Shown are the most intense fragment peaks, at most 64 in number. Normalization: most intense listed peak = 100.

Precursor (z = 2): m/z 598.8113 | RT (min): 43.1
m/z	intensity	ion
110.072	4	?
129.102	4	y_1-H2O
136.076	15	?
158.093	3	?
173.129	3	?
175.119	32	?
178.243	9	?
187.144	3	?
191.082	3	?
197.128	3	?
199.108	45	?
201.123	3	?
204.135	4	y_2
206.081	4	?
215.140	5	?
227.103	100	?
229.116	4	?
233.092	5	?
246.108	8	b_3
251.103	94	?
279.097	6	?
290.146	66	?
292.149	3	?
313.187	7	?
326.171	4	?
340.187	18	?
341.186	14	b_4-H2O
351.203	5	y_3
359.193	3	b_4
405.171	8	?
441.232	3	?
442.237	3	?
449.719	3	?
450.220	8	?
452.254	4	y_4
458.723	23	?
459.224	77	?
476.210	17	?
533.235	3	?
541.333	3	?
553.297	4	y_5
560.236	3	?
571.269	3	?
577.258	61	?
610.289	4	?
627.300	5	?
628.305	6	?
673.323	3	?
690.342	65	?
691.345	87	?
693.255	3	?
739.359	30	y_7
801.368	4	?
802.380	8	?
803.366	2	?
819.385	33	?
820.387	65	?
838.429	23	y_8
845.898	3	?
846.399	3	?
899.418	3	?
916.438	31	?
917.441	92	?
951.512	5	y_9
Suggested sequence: SGTLVGETTFGK (prob. 90%)
Elemental formula: C52H85N13O19 | Calculated monoisotopic mass: 1195.6085 Da | Precursor error: -0.4 ppm | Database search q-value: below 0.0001 | Neutral mass: 1195.608 Da
Probable second peptide in the scan: DYPEITADDR [z=2] - y_1 175.119 | b_2 279.097 | y_2 290.146 | y_3 405.171 | y_4 476.210 | y_5 577.258 | y_6 690.342 | y_7 819.385 | y_8 916.438

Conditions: Sample species: Moorella thermoacetica ATCC 39073. Experimental condition: strain: ATCC 39073. The protease used was trypsin. The instrument in this experiment was Orbitrap Fusion Lumos; ions were fragmented by HCD.